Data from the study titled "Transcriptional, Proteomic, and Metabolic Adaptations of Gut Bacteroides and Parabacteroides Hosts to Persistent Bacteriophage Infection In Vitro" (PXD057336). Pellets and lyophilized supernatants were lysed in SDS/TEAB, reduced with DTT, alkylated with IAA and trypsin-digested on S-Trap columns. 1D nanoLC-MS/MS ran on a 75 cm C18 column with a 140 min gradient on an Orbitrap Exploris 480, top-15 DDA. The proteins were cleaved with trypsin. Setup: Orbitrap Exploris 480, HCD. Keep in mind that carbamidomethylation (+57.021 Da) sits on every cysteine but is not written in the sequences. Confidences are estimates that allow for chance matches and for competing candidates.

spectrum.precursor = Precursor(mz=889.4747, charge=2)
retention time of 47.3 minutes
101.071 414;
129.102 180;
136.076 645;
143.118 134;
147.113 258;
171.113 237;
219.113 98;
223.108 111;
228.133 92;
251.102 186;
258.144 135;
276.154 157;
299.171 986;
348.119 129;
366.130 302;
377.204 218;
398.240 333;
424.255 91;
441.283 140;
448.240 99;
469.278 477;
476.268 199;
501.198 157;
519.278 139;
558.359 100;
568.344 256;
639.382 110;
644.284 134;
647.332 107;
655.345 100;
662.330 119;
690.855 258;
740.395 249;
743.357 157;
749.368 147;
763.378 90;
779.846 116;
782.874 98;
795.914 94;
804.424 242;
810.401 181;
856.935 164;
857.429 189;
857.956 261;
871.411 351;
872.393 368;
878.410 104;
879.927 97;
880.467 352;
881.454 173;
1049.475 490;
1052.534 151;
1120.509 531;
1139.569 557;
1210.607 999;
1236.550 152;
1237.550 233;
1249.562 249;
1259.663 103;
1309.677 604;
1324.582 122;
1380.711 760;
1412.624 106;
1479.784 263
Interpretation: GLQVAVASNKYQAATEK [near certain]
Modified residues: none
Calculated monoisotopic mass: 1776.9370 Da
Share of listed intensity explained: 65%
Backbone bonds with an ion: 14 of 16
Assignments: 101.071 imm. Q, 129.102 y1-H2O, 136.076 imm. Y, 143.118 a2, 147.113 y1, 171.113 b2, 228.133 internal-QV, 258.144 y2-H2O, 276.154 y2, 299.171 b3, 377.204 y3, 398.240 b4, 441.283 a5, 448.240 y4, 469.278 b5, 476.268 b10-NH3++, 519.278 y5, 568.344 b6, 639.382 b7, 647.332 y6, 655.345 y12++, 690.855 y13++, 740.395 y14++, 795.914 y15-NH3++, 804.424 y15++, 810.401 y7, 880.467 prec-H2O++, 1052.534 y9, 1139.569 y10, 1210.607 y11, 1259.663 b12, 1309.677 y12, 1380.711 y13, 1479.784 y14